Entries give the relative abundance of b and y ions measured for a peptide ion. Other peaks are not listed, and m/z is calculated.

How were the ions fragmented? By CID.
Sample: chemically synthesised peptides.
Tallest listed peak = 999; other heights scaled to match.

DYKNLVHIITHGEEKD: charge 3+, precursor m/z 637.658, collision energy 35
196.0948 1 y3(2+)
204.0999 1 b3(2+)
261.1214 2 b4(2+)
262.1397 20 y2
279.0975 11 b2
289.1268 1 y5(2+)
357.6563 17 y6(2+)
367.1976 2 b6(2+)
391.1823 42 y3
407.1925 8 b3
408.1801 14 y7(2+)
435.7271 168 b7(2+)
464.7222 20 y8(2+)
492.2691 98 b8(2+)
520.2249 14 y4
521.2354 49 b4
521.2642 49 y9(2+)
548.8111 32 b9(2+)
577.2464 77 y5
589.7936 86 y10(2+)
599.3350 999 b10(2+)
639.3279 5 y11(2+)
667.8644 37 b11(2+)
695.8699 51 y12(2+)
696.3751 54 b12(2+)
714.3053 67 y6
733.3879 60 b6
752.8914 358 y13(2+)
760.8964 233 b13(2+)
815.3530 122 y7
816.9388 172 y14(2+)
825.4177 101 b14(2+)
870.4468 46 b7
889.4652 36 b15(2+)
898.4705 10 y15(2+)
928.4371 146 y8
983.5309 16 b8
1041.5211 56 y9
1096.6150 8 b9
1178.5801 19 y10
1197.6626 6 b10
1277.6484 3 y11
1334.7216 1 b11
1390.7325 1 y12
1391.7430 1 b12

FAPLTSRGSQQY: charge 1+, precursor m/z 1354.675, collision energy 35
429.2496 13 b4
438.1983 5 y3
525.2303 11 y4
530.2973 40 b5
582.2518 42 y5
617.3293 30 b6
738.3529 111 y6
773.4304 562 b7
825.3849 217 y7
830.4519 80 b8
917.4839 132 b9
926.4326 162 y8
1039.5167 61 y9
1045.5425 326 b10
1136.5695 444 y10
1173.6011 999 b11
1207.6066 119 y11

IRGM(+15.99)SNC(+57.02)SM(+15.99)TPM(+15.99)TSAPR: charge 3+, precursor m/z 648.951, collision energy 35
266.1479 3 y5(2+)
270.1924 34 b2
272.1717 192 y2
281.1443 3 b5(2+)
327.2139 4 b3
338.1658 16 b6(2+)
339.6656 11 y6(2+)
343.2088 109 y3
388.1920 545 y7(2+)
418.1811 46 b7(2+)
430.2408 137 y4
438.7158 161 y8(2+)
461.6971 44 b8(2+)
474.2493 52 b4
512.2335 65 y9(2+)
531.2885 241 y5
535.2148 157 b9(2+)
555.7495 94 y10(2+)
561.2814 44 b5
585.7386 497 b10(2+)
634.2650 92 b11(2+)
635.7649 76 y11(2+)
675.3243 151 b6
678.3239 99 y6
692.7863 22 y12(2+)
707.7827 62 b12(2+)
736.3024 32 y13(2+)
758.3066 68 b13(2+)
775.3767 999 y7
801.8226 117 b14(2+)
809.8201 15 y14(2+)
835.3549 114 b7
837.3411 163 b15(2+)
838.3307 124 y15(2+)
876.4244 273 y8
885.8676 17 b16(2+)
916.3813 10 y16(2+)
922.3870 98 b8
1023.4598 82 y9
1069.4224 81 b9
1110.4918 32 y10
1170.4700 221 b10
1270.5225 3 y11
1384.5654 1 y12
1471.5974 1 y13

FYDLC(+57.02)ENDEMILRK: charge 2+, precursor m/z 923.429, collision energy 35
303.2139 87 y2
311.1390 63 b2
416.2980 186 y3
426.1660 488 b3
509.7711 12 y8(2+)
529.3820 188 y4
539.2500 79 b4
574.2924 19 y9(2+)
654.3077 187 y10(2+)
660.4225 287 y5
699.2807 63 b5
710.8498 995 y11(2+)
768.3633 699 y12(2+)
789.4651 999 y6
828.3232 100 b6
850.3763 217 b13(2+)
904.4921 226 y7
942.3662 34 b7
1018.5350 487 y8
1057.3932 329 b8
1147.5776 523 y9
1186.4358 58 b9
1307.6083 628 y10
1317.4762 59 b10
1420.6923 122 y11
1430.5603 48 b11
1535.7192 129 y12
1543.6443 19 b12
1698.7826 4 y13
1699.7455 56 b13

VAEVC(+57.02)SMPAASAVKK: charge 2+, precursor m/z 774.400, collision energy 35
275.2078 67 y2
300.1554 256 b3
337.7134 9 y7(2+)
374.2762 63 y3
386.2398 16 y8(2+)
399.2238 143 b4
445.3133 66 y4
495.2761 16 y10(2+)
532.3453 165 y5
559.2545 73 b5
575.2914 153 y11(2+)
603.3824 126 y6
646.2865 63 b6
674.4196 94 y7
689.3469 508 y13(2+)
701.3469 66 b14(2+)
724.8654 146 y14(2+)
777.3270 9 b7
874.3798 25 b8
902.5128 421 y9
945.4169 20 b9
989.5448 852 y10
1016.4540 40 b10
1103.4860 23 b11
1149.5754 999 y11
1174.5231 31 b12
1248.6439 159 y12
1273.5916 58 b13
1377.6865 31 y13
1401.6865 27 b14
1448.7236 1 y14

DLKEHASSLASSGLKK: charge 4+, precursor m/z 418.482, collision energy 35
130.1021 45 y3(3+)
138.1075 20 y2(2+)
147.1128 66 y1
149.1093 1 y4(3+)
178.1200 4 y5(3+)
179.1103 1 b3(2+)
194.6496 18 y3(2+)
207.1306 5 y6(3+)
208.4431 5 b5(3+)
223.1603 64 y4(2+)
229.1183 155 b2
232.1221 5 b6(3+)
261.1328 8 b7(3+)
266.6763 228 y5(2+)
268.5044 13 y8(3+)
275.2078 58 y2
290.1435 68 b8(3+)
297.5150 7 y9(3+)
310.1923 309 y6(2+)
312.1610 256 b5(2+)
326.5257 20 y10(3+)
327.8382 19 b9(3+)
345.7109 140 y7(2+)
347.6796 205 b6(2+)
350.2047 43 y11(3+)
351.5172 30 b10(3+)
357.2133 44 b3
388.2918 116 y3
391.1956 132 b7(2+)
395.8911 84 y12(3+)
402.2529 351 y8(2+)
409.5386 999 b12(3+)
428.5457 26 b13(3+)
434.7116 115 b8(2+)
438.9052 94 y13(3+)
445.3133 524 y4
445.7689 524 y9(2+)
466.2404 99 b14(3+)
481.6036 659 y14(3+)
486.2558 54 b4
489.2849 623 y10(2+)
491.2536 309 b9(2+)
508.9387 172 b15(3+)
519.2983 323 y15(3+)
524.8035 268 y11(2+)
526.7722 258 b10(2+)
532.3453 374 y5
570.2882 174 b11(2+)
593.3329 50 y12(2+)
619.3774 290 y6
623.3148 134 b5
642.3149 35 b13(2+)
657.8542 46 y13(2+)
690.4145 150 y7
694.3519 15 b6
698.8570 20 b14(2+)
778.4437 7 y15(2+)
781.3839 10 b7
803.4985 13 y8
868.4159 5 b8
890.5306 6 y9
977.5626 1 y10
981.5000 5 b9
1052.5371 1 b10
1139.5691 1 b11
1283.6227 1 b13

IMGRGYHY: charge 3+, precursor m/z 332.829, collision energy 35
182.0812 21 y1
229.6308 1 b4(2+)
241.6053 1 y3(2+)
245.1318 36 b2
258.1416 1 b5(2+)
270.1161 1 y4(2+)
302.1533 1 b3
319.1401 2 y2
348.1666 1 y5(2+)
376.6774 643 y6(2+)
408.2027 55 b7(2+)
442.1976 999 y7(2+)
458.2544 1 b4
482.2034 1 y3
515.2759 1 b5
539.2249 1 y4
678.3392 1 b6
752.3475 1 y6

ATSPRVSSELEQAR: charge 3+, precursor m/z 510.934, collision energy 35
173.0921 55 b2
175.1190 18 y1
187.6110 2 y3(2+)
246.1561 32 y2
252.1323 15 y4(2+)
257.1426 1 b5(2+)
260.1241 5 b3
308.6743 76 y5(2+)
350.1928 8 b7(2+)
357.1768 7 b4
373.1956 11 y6(2+)
374.2146 93 y3
393.7089 10 b8(2+)
416.7116 19 y7(2+)
458.2302 75 b9(2+)
460.2276 7 y8(2+)
503.2572 216 y4
514.7722 3 b10(2+)
579.2935 58 b11(2+)
587.8124 11 y10(2+)
612.3464 10 b6
616.3413 94 y5
636.3387 163 y11(2+)
643.3228 19 b12(2+)
679.8548 999 y12(2+)
699.3784 16 b7
730.3786 31 y13(2+)
745.3839 23 y6
786.4105 13 b8
832.4159 11 y7
915.4531 40 b9
919.4479 1 y8
1028.5371 8 b10
1157.5797 2 b11
1174.6174 1 y10

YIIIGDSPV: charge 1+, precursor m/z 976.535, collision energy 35
277.1547 18 b2
302.1711 17 y3
390.2387 121 b3
474.2195 60 y5
503.3228 104 b4
560.3442 74 b5
587.3035 616 y6
675.3712 171 b6
700.3876 150 y7
762.4033 999 b7
813.4716 26 y8
859.4560 643 b8

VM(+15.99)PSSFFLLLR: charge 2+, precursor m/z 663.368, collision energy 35
247.1111 162 b2
288.2030 10 y2
331.2234 1 y5(2+)
344.1638 1 b3
401.2871 13 y3
404.7576 1 y6(2+)
431.1959 6 b4
448.2737 1 y7(2+)
491.7896 2 y8(2+)
514.3712 9 y4
518.2279 13 b5
540.3160 153 y9(2+)
613.8337 53 y10(2+)
808.5080 19 y6
812.3647 5 b7
895.5400 20 y7
925.4488 7 b8
982.5720 9 y8
1038.5328 12 b9
1079.6248 999 y9
1151.6169 8 b10
1226.6602 1 y10

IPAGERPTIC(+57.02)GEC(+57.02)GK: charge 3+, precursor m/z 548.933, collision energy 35
204.1343 1 y2
211.1441 9 b2
282.1812 4 b3
312.6768 3 b6(2+)
339.2027 2 b4
355.6335 7 y6(2+)
361.2032 1 b7(2+)
364.1649 5 y3
411.7271 5 b8(2+)
412.1755 5 y7(2+)
468.2453 3 b5
468.2691 3 b9(2+)
493.2075 19 y4
511.2257 999 y9(2+)
589.2762 7 y10(2+)
624.3464 1 b6
641.3165 8 b12(2+)
653.7975 5 y11(2+)
682.3083 72 y12(2+)
710.2596 9 y6
717.8268 230 y13(2+)
749.8425 6 b14(2+)
766.3532 173 y14(2+)
822.4468 2 b8
823.3437 3 y7
924.3914 1 y8
935.5309 3 b9
1021.4442 1 y9
1177.5453 1 y10

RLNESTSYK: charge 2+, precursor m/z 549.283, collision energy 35
257.1426 8 b4(2+)
270.1924 12 b2
293.1476 29 y5(2+)
300.6586 27 b5(2+)
310.1761 278 y2
351.1825 9 b6(2+)
357.6689 4 y6(2+)
384.2354 46 b3
397.2082 212 y3
476.2302 67 b8(2+)
498.2558 91 y4
513.2780 361 b4
585.2878 232 y5
600.3100 102 b5
701.3577 313 b6
714.3304 27 y6
788.3897 999 b7
828.3734 38 y7
941.4575 77 y8
951.4531 947 b8